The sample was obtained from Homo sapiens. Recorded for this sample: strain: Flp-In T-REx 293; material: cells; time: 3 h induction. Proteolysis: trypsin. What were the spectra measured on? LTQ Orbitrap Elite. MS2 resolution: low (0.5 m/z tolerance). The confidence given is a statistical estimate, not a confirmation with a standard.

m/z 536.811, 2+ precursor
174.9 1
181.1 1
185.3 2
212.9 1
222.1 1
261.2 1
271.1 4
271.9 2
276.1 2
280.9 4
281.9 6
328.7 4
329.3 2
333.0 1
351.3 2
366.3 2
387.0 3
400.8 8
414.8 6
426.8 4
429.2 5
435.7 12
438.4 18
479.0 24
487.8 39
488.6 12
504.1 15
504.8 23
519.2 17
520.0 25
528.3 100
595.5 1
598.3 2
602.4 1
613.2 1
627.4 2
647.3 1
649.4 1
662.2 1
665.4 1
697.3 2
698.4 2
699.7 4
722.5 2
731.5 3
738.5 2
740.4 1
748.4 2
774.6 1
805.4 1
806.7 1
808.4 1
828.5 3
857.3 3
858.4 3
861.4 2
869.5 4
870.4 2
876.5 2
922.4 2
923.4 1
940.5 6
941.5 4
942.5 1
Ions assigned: 429.2 is b4-NH3 | 435.7 is y7^2+ | 528.3 is parent-H2O^2+ | 869.5 is y7 | 870.4 is y7 M+1 | 940.5 is y8 | 941.5 is y8 M+1
Possible identities:
  K[Label:2H(4)]AEIM[Oxidation]ESIK[Label:2H(4)], possible
Measured neutral mass: 1071.607 Da